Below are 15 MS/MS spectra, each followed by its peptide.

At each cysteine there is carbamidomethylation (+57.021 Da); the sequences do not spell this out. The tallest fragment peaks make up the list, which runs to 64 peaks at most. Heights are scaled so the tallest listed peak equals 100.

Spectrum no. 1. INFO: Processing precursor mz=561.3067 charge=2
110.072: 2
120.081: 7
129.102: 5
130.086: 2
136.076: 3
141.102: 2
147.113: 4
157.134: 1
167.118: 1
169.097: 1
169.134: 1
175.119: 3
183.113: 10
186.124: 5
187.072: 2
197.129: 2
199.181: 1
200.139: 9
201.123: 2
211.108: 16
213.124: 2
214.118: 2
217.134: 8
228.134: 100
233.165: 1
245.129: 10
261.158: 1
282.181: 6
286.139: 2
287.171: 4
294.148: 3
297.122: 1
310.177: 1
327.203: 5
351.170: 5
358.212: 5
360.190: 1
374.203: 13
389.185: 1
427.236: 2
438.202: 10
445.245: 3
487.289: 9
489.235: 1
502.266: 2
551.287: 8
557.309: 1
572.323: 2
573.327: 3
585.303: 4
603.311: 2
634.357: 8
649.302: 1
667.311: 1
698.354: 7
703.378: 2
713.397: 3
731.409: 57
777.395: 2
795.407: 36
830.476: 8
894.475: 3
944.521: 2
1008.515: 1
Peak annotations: {"120.081": "immonium F", "129.102": "y1-H2O", "130.086": "y1-NH3", "147.113": "y1", "169.134": "internal VP-CO", "183.113": "internal LS-H2O", "186.124": "internal NV-CO", "197.129": "internal VP", "200.139": "a2", "201.123": "internal LS", "211.108": "b2-NH3", "214.118": "internal NV", "217.134": "internal PF-CO", "228.134": "b2", "233.165": "internal FL-CO", "245.129": "internal PF", "261.158": "internal FL", "287.171": "y3-CH4SO", "294.148": "y2", "310.177": "b3-NH3", "327.203": "b3", "351.170": "y3", "358.212": "internal PFL", "374.203": "y4-CH4SO", "438.202": "y4", "445.245": "internal PFLS", "487.289": "y5-CH4SO", "502.266": "internal PFLSG", "551.287": "y5", "634.357": "y6-CH4SO", "649.302": "internal PFLSGM[+15.9949]", "698.354": "y6", "731.409": "y7-CH4SO", "777.395": "y7-H2O", "795.407": "y7", "830.476": "y8-CH4SO", "894.475": "y8", "944.521": "y9-CH4SO", "1008.515": "y9"}
Call: INVPFLSGM[+15.9949]K, confident

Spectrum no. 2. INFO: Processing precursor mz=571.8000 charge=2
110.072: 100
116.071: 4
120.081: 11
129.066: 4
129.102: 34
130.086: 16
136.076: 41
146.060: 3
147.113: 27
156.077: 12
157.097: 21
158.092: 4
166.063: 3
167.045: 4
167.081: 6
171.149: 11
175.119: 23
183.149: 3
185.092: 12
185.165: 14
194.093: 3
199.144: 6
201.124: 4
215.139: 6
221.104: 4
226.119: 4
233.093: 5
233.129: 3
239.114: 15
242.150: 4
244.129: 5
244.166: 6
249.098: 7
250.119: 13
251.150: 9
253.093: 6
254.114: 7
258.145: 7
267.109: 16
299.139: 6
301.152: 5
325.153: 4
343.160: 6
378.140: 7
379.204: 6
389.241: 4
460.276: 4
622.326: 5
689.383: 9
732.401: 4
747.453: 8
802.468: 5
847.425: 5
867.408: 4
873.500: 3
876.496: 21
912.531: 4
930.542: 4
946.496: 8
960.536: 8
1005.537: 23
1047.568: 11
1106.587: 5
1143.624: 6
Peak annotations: {"110.072": "immonium H", "120.081": "immonium F", "158.092": "y1-NH3", "175.119": "y1", "239.114": "a2", "249.098": "b2-H2O", "267.109": "b2", "378.140": "b3-H2O", "747.453": "y6", "876.496": "y7", "1005.537": "y8"}
Call: HEEFIQAIR, confident

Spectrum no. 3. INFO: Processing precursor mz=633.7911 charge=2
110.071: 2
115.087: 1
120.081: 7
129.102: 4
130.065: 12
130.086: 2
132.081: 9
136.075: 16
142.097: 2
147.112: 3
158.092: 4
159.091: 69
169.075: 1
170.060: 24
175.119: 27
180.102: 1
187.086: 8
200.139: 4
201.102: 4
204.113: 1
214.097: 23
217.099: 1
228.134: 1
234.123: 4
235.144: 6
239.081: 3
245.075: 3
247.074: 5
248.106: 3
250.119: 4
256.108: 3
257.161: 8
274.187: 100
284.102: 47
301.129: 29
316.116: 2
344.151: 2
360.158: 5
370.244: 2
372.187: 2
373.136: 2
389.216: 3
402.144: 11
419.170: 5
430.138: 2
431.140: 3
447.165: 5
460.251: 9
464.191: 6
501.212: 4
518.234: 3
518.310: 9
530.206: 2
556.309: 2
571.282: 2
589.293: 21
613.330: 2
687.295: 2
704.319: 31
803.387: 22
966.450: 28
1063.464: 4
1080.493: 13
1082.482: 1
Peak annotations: {"136.075": "immonium Y", "158.092": "y1-NH3", "159.091": "immonium W", "175.119": "y1", "245.075": "internal DE", "257.161": "y2-NH3", "274.187": "y2", "284.102": "b2-NH3", "301.129": "b2", "344.151": "y6-NH3^2+", "372.187": "y3-NH3", "389.216": "y3", "431.140": "internal DEAD", "447.165": "b3-NH3", "460.251": "y4", "464.191": "b3", "571.282": "y5-H2O", "589.293": "y5", "687.295": "y6-NH3", "704.319": "y6", "803.387": "y7", "966.450": "y8", "1063.464": "y9-NH3", "1080.493": "y9"}
Call: WNYVDEADVR, confident

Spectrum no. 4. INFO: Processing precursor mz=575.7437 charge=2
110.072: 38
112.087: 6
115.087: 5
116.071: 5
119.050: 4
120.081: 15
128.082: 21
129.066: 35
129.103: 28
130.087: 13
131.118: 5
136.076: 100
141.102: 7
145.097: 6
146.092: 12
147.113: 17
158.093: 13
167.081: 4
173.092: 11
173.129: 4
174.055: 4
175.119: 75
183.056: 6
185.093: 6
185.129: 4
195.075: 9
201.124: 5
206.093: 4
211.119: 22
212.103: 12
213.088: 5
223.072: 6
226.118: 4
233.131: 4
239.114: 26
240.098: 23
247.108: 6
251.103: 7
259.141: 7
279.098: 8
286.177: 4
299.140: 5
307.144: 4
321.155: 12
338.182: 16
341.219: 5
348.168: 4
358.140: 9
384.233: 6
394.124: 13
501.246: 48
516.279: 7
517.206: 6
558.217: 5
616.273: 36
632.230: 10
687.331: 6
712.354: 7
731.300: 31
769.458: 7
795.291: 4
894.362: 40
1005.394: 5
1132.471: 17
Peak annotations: {"112.087": "immonium R-NH3", "136.076": "immonium Y", "158.093": "y1-NH3", "175.119": "y1", "239.114": "b2-H2O", "240.098": "b2-NH3", "251.103": "internal YD-CO", "279.098": "internal YD", "321.155": "y2-NH3", "338.182": "y2", "394.124": "internal YDD", "501.246": "y3", "517.206": "b4-H2O", "616.273": "y4", "632.230": "b5-H2O", "731.300": "y5", "795.291": "b6-H2O", "894.362": "y6", "1005.394": "y7-NH3"}
Call: QQYDDYYR, confident

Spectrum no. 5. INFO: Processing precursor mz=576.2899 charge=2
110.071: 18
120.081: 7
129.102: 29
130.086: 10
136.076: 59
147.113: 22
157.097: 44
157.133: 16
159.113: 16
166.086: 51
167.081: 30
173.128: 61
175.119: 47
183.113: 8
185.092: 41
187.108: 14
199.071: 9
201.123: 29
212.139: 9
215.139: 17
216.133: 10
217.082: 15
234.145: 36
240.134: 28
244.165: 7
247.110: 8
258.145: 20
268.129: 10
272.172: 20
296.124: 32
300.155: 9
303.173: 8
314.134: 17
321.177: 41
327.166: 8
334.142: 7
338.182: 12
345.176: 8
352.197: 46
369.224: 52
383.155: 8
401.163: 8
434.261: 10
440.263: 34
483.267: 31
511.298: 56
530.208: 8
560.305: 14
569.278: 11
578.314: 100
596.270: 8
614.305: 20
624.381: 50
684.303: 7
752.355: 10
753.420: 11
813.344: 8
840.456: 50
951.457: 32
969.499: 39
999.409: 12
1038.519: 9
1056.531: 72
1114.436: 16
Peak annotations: {"136.076": "immonium Y", "173.128": "a2", "175.119": "y1", "183.113": "b2-H2O", "201.123": "b2", "244.165": "a3", "338.182": "y2", "596.270": "y4", "752.355": "y6", "951.457": "y8"}
Call: TVAQGVEEYR, confident

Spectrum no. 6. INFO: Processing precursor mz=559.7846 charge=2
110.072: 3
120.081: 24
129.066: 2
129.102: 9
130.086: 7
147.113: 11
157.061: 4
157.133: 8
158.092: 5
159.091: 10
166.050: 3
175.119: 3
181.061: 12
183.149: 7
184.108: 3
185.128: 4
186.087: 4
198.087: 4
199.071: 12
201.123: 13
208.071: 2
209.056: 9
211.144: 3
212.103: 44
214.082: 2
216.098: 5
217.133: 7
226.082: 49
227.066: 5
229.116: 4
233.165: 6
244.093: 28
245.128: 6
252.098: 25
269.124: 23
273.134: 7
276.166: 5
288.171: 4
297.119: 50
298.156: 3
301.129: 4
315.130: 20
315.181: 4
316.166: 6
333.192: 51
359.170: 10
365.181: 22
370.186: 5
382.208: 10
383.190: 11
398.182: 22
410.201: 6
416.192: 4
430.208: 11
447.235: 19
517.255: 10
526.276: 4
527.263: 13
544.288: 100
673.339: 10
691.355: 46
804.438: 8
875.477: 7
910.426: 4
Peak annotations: {"120.081": "immonium F", "129.102": "y1-H2O", "130.086": "y1-NH3", "147.113": "y1", "157.133": "internal AL-CO", "158.092": "internal NA-CO", "159.091": "immonium W", "184.108": "internal PN-CO", "185.128": "internal AL", "186.087": "internal NA", "212.103": "internal PN", "216.098": "a2", "217.133": "internal FP-CO", "226.082": "b2-H2O", "227.066": "b2-NH3", "244.093": "b2", "245.128": "internal FP", "273.134": "internal NW-CO", "297.119": "b3-H2O", "301.129": "internal NW", "315.130": "b3", "315.181": "y2-H2O", "316.166": "y2-NH3", "333.192": "y2", "359.170": "internal FPN", "398.182": "internal PNW", "410.201": "b4-H2O", "430.208": "y3-NH3", "447.235": "y3", "526.276": "y4-H2O", "527.263": "y4-NH3", "544.288": "y4", "691.355": "y5", "804.438": "y6", "875.477": "y7"}
Call: ENALFPNWK, confident

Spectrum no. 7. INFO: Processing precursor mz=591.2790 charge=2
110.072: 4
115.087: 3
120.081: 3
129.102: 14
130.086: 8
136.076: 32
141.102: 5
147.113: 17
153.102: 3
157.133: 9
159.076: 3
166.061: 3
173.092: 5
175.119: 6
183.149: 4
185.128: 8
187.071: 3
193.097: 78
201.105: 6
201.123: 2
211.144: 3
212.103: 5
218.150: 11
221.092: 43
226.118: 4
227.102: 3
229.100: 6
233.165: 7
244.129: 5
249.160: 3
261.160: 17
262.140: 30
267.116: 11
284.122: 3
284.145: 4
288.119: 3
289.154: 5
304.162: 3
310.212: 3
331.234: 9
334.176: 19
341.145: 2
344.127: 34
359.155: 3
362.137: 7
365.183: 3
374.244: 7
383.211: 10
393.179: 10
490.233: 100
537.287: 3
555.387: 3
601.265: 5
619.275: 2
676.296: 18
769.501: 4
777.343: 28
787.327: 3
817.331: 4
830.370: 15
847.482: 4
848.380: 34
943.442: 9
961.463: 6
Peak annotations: {"129.102": "y1-H2O", "130.086": "y1-NH3", "136.076": "immonium Y", "147.113": "y1", "157.133": "internal IA-CO", "159.076": "internal TG", "173.092": "internal AT", "185.128": "internal IA", "187.071": "internal GE", "193.097": "a2", "201.105": "internal PM-CO", "221.092": "b2", "227.102": "internal EP", "229.100": "internal PM", "244.129": "y2-H2O", "262.140": "y2", "284.122": "internal GEP", "288.119": "internal TGE", "334.176": "b3", "344.127": "internal PMD", "359.155": "internal ATGE", "393.179": "y3", "490.233": "y4", "601.265": "y5-H2O", "619.275": "y5", "676.296": "y6", "777.343": "y7", "830.370": "y8-H2O", "848.380": "y8", "961.463": "y9"}
Call: GYIATGEPMDK, confident

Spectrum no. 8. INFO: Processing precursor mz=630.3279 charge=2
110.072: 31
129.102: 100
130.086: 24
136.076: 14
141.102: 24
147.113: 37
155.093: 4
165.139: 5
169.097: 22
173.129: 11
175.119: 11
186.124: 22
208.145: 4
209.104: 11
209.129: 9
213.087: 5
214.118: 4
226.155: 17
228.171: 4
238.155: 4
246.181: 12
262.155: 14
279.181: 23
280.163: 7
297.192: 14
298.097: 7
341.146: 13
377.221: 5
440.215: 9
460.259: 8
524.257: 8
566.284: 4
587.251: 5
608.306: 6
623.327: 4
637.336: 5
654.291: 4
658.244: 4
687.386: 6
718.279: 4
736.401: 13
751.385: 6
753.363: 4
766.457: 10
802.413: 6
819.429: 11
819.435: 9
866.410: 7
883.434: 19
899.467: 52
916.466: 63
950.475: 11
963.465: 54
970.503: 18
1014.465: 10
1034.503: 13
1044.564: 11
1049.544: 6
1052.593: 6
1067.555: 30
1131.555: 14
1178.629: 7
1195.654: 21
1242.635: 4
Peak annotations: {"129.102": "y1-H2O", "130.086": "y1-NH3", "147.113": "y1", "208.145": "b2-H2O", "209.129": "b2-NH3", "226.155": "b2", "228.171": "y2-H2O", "246.181": "y2", "279.181": "b3-H2O", "280.163": "b3-NH3", "297.192": "b3", "341.146": "internal PDQ", "377.221": "y3", "440.215": "internal PDQV", "460.259": "y4-CH4SO", "524.257": "y4", "566.284": "y10^2+", "587.251": "internal PDQVM[+15.9949]", "608.306": "internal PAPDQV", "623.327": "y5", "637.336": "b6", "687.386": "y6-CH4SO", "736.401": "b7", "751.385": "y6", "802.413": "y7-CH4SO", "819.435": "b8-CH4SO", "866.410": "y7", "883.434": "b8", "899.467": "y8-CH4SO", "950.475": "b9-CH4SO", "963.465": "y8", "970.503": "y9-CH4SO", "1034.503": "y9", "1049.544": "b10-CH4SO", "1067.555": "y10-CH4SO", "1131.555": "y10"}
Call: KPAPDQVM[+15.9949]MVK, confident

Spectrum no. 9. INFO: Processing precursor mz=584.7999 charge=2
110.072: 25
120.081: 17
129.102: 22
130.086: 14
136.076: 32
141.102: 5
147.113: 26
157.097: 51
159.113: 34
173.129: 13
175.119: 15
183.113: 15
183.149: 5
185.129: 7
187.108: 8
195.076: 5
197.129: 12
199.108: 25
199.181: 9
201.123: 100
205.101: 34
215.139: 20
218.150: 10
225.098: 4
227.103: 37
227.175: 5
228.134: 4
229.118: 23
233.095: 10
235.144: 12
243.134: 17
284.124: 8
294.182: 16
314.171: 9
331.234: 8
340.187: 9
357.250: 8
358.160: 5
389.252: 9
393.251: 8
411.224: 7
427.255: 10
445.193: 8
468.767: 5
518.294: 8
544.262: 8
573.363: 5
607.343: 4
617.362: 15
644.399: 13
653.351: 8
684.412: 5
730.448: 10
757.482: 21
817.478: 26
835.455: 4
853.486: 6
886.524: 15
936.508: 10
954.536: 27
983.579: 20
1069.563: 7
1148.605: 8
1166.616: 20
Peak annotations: {"120.081": "immonium F", "129.102": "y1-H2O", "130.086": "y1-NH3", "147.113": "y1", "205.101": "a2", "233.095": "b2", "294.182": "y2", "393.251": "y3", "607.343": "y5", "835.455": "y7", "936.508": "y8"}
Call: TMTDIDVVFK, probable

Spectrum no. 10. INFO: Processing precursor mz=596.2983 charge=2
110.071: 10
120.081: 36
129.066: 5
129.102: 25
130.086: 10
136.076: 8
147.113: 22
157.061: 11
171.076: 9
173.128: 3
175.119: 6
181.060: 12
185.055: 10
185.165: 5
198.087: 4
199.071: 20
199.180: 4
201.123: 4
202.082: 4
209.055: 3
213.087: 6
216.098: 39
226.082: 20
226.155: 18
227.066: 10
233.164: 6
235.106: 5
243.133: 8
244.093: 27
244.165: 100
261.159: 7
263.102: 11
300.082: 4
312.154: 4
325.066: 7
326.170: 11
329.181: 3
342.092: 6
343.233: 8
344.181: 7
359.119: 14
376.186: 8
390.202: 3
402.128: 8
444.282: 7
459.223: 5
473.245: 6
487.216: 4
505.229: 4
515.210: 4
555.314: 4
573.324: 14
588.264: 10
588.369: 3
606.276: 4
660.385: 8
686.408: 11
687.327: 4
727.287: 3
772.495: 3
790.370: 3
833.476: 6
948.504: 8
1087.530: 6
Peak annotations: {"120.081": "immonium F", "129.102": "y1-H2O", "130.086": "y1-NH3", "147.113": "y1", "173.128": "internal TV-CO", "201.123": "internal TV", "216.098": "a2", "226.082": "b2-H2O", "226.155": "y2-H2O", "227.066": "b2-NH3", "233.164": "internal FL-CO", "235.106": "internal DF-CO", "243.133": "internal LE", "244.093": "b2", "244.165": "y2", "261.159": "internal FL", "263.102": "internal DF", "326.170": "internal LET-H2O", "342.092": "b3-NH3", "343.233": "y3", "344.181": "internal LET", "359.119": "b3", "376.186": "internal DFL", "390.202": "internal FLE", "444.282": "y4", "505.229": "internal EDFL", "555.314": "y5-H2O", "573.324": "y5", "686.408": "y6", "833.476": "y7", "948.504": "y8"}
Call: NEDFLETVPK, confident

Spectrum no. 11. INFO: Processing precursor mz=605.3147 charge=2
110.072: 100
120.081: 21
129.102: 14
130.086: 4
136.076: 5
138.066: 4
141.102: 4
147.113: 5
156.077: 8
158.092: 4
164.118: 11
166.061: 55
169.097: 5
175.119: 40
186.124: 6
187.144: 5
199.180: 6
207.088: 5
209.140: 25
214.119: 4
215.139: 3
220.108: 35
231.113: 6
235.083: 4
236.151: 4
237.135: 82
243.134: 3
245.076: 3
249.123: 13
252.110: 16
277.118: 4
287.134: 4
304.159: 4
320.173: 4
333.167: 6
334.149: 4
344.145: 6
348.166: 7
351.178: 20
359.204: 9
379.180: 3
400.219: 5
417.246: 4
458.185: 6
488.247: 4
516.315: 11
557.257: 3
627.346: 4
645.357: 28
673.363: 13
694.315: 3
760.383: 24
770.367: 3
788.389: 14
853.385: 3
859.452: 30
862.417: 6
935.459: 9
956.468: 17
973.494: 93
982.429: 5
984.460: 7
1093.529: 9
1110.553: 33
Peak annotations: {"110.072": "immonium H", "158.092": "y1-NH3", "175.119": "y1", "186.124": "internal NV-CO", "209.140": "a2", "214.119": "internal NV", "215.139": "internal LE-CO", "237.135": "b2", "243.134": "internal LE", "245.076": "internal DE", "252.110": "internal HN", "287.134": "y2-NH3", "304.159": "y2", "333.167": "b3-H2O", "334.149": "b3-NH3", "344.145": "internal VDE", "351.178": "b3", "400.219": "y3-NH3", "417.246": "y3", "458.185": "internal NVDE", "516.315": "y4", "627.346": "y5-H2O", "645.357": "y5", "694.315": "b6", "760.383": "y6", "859.452": "y7", "956.468": "y8-NH3", "973.494": "y8", "1093.529": "y9-NH3", "1110.553": "y9"}
Call: VHNVDEVLER, confident

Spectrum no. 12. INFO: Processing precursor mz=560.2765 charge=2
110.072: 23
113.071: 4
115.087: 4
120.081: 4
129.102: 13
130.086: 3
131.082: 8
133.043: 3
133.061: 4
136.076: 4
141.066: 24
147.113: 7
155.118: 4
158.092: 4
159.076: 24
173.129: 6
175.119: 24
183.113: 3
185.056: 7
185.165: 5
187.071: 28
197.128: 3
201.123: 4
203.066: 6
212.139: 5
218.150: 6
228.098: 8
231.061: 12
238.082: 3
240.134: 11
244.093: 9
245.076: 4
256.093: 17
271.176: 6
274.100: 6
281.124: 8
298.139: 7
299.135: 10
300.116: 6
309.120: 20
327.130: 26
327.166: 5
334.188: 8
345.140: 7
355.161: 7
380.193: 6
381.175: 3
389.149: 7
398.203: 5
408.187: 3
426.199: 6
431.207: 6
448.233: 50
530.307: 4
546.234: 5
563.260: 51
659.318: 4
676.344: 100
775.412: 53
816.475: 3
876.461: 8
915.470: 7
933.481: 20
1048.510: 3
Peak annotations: {"133.043": "immonium C(cam)", "158.092": "y1-NH3", "159.076": "a2", "173.129": "internal TV-CO", "175.119": "y1", "183.113": "internal TV-H2O", "187.071": "b2", "201.123": "internal TV", "244.093": "b3", "271.176": "y2-NH3", "327.130": "b4-H2O", "345.140": "b4", "389.149": "internal IDC", "426.199": "b5-H2O", "431.207": "y3-NH3", "448.233": "y3", "546.234": "y4-NH3", "563.260": "y4", "659.318": "y5-NH3", "676.344": "y5", "775.412": "y6", "876.461": "y7", "915.470": "y8-H2O", "933.481": "y8", "1048.510": "y9"}
Call: ADGTVIDCLR, confident

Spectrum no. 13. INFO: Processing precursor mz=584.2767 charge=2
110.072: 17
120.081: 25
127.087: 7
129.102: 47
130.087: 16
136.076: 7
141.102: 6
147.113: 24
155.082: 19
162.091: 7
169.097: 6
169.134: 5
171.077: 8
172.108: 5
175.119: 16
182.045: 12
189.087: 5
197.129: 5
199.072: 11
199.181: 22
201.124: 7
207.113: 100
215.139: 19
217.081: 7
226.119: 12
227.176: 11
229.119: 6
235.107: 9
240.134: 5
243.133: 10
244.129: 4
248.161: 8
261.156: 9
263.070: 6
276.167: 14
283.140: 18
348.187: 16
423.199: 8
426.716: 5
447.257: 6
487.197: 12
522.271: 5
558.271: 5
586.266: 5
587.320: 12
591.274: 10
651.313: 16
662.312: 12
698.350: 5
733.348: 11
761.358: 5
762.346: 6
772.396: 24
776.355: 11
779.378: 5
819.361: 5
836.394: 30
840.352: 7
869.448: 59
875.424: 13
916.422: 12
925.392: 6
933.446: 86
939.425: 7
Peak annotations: {"120.081": "immonium F", "127.087": "internal PG-CO", "129.102": "y1-H2O", "130.087": "y1-NH3", "147.113": "y1", "155.082": "internal PG", "207.113": "a2", "235.107": "b2", "244.129": "y2-NH3", "261.156": "y2", "283.140": "internal PGQ", "348.187": "y3", "447.257": "y4", "487.197": "internal PGQGM[+15.9949]", "586.266": "internal PGQGM[+15.9949]V", "587.320": "y6-CH4SO", "651.313": "y6", "761.358": "y7-H2O", "762.346": "y7-NH3", "772.396": "y8-CH4SO", "779.378": "y7", "819.361": "y8-NH3", "836.394": "y8", "869.448": "y9-CH4SO", "916.422": "y9-NH3", "933.446": "y9"}
Call: SFPGQGM[+15.9949]VSNK, confident

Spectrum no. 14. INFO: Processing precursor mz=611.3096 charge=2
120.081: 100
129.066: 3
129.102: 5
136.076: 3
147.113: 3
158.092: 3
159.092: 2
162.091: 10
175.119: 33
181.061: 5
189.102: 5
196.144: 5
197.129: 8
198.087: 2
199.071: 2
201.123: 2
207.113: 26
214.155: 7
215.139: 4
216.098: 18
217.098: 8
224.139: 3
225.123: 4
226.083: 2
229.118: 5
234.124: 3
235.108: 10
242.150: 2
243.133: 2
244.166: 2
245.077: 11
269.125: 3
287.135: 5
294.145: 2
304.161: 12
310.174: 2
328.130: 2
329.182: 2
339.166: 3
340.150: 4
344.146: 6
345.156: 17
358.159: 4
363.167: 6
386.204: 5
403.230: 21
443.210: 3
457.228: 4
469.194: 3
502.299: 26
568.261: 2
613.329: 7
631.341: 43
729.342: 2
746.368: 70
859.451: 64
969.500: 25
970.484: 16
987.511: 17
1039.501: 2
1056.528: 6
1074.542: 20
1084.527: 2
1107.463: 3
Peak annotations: {"120.081": "immonium F", "158.092": "y1-NH3", "175.119": "y1", "198.087": "internal SQ-H2O", "201.123": "internal LD-CO", "207.113": "a2", "214.155": "internal QL-CO", "216.098": "internal SQ", "217.098": "b2-H2O", "229.118": "internal LD", "235.108": "b2", "242.150": "internal QL", "245.077": "internal DE", "287.135": "y2-NH3", "304.161": "y2", "329.182": "internal SQL", "340.150": "internal LDE-H2O", "344.146": "internal DEV", "345.156": "b3-H2O", "358.159": "internal LDE", "363.167": "b3", "386.204": "y3-NH3", "403.230": "y3", "443.210": "internal DEVV", "457.228": "internal LDEV", "502.299": "y4", "613.329": "y5-H2O", "631.341": "y5", "729.342": "y6-NH3", "746.368": "y6", "859.451": "y7", "969.500": "y8-H2O", "970.484": "y8-NH3", "987.511": "y8", "1056.528": "y9-H2O", "1074.542": "y9"}
Call: FSQLDEVVER, confident

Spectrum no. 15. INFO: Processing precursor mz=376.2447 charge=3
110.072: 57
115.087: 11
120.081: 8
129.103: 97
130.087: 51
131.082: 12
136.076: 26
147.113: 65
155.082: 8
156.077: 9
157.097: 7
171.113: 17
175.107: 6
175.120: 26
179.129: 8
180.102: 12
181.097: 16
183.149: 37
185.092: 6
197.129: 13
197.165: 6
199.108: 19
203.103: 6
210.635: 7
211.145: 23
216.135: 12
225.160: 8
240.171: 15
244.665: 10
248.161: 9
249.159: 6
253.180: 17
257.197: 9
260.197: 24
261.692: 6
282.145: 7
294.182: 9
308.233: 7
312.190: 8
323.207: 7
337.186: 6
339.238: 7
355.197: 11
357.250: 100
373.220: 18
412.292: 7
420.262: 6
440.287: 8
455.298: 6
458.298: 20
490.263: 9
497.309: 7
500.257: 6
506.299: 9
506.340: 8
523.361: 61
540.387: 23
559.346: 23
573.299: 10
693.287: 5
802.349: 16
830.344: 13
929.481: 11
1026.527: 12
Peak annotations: {"129.103": "b2^2+", "130.087": "y1-NH3", "147.113": "y1", "179.129": "y3^2+", "240.171": "b2-NH3", "257.197": "b2", "260.197": "y2", "294.182": "internal PTL-H2O", "312.190": "internal PTL", "339.238": "y3-H2O", "357.250": "y3", "440.287": "y4-H2O", "455.298": "b4", "458.298": "y4", "559.346": "y5"}
Call: KKPTLTTPLK, confident

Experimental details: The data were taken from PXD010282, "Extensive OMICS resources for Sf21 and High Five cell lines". The study covers Spodoptera frugiperda and Trichoplusia ni. Peptides were produced with trypsin as the protease. Fragments with a clear isotope pattern were recalculated as singly charged ions.